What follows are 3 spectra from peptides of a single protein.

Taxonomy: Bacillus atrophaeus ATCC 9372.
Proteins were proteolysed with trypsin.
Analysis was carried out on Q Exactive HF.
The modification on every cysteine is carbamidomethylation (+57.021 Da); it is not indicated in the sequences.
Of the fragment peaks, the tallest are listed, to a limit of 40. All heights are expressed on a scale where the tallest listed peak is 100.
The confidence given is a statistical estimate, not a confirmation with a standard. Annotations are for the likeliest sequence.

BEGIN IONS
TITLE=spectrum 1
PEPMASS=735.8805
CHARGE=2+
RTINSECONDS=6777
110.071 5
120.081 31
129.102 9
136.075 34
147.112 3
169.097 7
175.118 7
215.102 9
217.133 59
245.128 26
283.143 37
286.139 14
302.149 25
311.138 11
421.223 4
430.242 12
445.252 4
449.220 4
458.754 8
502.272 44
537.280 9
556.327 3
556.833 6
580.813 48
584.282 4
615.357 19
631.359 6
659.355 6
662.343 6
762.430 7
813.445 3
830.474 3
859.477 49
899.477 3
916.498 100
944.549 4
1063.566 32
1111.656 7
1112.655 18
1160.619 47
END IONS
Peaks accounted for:
m/z 175.118: y1+ +R
m/z 445.252: y4+ +AQA
m/z 502.272: y5+ +G
m/z 615.357: y6+ +L
m/z 762.430: y7+ +F
m/z 859.477: y8+ +P
m/z 430.242: y8++
m/z 916.498: y9+ +G
m/z 458.754: y9++
m/z 1063.566: y10+ +F
m/z 1160.619: y11+ +P
m/z 580.813: y11++
m/z 662.343: y12++ +Y
m/z 311.138: b2+ +FY
m/z 899.477: y9-NH3+
m/z 283.143: a2+
m/z 217.133: int PF-CO
m/z 245.128: int PF
m/z 302.149: int PFG
m/z 449.220: int FGPF
m/z 659.355: int PFGPFL
m/z 120.081: immonium F
m/z 136.075: immonium Y
Best candidate: FYPFGPFLGAQAR
Reliability: near certain, 99%

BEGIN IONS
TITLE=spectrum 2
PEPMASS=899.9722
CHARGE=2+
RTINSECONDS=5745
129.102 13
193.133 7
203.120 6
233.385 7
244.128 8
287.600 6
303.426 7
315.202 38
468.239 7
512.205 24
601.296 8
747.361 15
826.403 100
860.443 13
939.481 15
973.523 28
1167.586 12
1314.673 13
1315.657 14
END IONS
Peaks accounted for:
m/z 315.202: y3+ +PAK
m/z 601.296: y7+
m/z 826.403: y9+ +PQ
m/z 939.481: y10+ +I
m/z 1167.586: y12+ +DL
m/z 1314.673: y13+ +F
m/z 244.128: b2+ +KD
m/z 747.361: b6+
m/z 860.443: b7+ +L
m/z 973.523: b8+ +I
m/z 129.102: y1-H2O+
m/z 468.239: b4-NH3+
m/z 512.205: int PQGGGD
Best candidate: KDQLFDLIPQGGGDPAK
Reliability: near certain, 99%

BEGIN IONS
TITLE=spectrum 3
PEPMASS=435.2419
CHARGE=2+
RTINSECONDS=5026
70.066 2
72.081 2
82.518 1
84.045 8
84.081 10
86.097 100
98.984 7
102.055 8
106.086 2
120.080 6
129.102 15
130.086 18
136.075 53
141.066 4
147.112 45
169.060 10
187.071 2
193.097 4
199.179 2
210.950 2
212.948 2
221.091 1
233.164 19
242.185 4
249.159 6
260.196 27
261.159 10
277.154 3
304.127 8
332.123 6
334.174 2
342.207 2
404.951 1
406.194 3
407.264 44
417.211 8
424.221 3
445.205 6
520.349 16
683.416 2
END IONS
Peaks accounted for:
m/z 147.112: y1+ +K
m/z 260.196: y2+ +I
m/z 407.264: y3+ +F
m/z 520.349: y4+ +L
m/z 683.416: y5+ +Y
m/z 342.207: y5++
m/z 187.071: b2+ +EG
m/z 129.102: y1-H2O+
m/z 130.086: y1-NH3+
m/z 242.185: y2-H2O+
m/z 169.060: b2-H2O+
m/z 332.123: b3-H2O+
m/z 445.205: b4-H2O+
m/z 102.055: a1+
m/z 193.097: int GY-CO
m/z 221.091: int GY
m/z 233.164: int LF-CO
m/z 249.159: int YL-CO
m/z 261.159: int LF
m/z 277.154: int YL
m/z 334.174: int GYL
m/z 424.221: int YLF
m/z 84.045: immonium E-H2O
m/z 84.081: immonium K-NH3
m/z 86.097: immonium L/I
m/z 120.080: immonium F
m/z 136.075: immonium Y
Best candidate: EGYLFIK
Reliability: near certain, 99%

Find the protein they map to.
Fatty acid beta-hydroxylating cytochrome P450 (BATR1942_19655, A0ABN3ZH56).

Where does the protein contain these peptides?
EGYLFIK (22-28), FYPFGPFLGAQAR (288-300), KDQLFDLIPQGGGDPAK (345-361).

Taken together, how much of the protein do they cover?
9% of the sequence (37 out of 418 residues).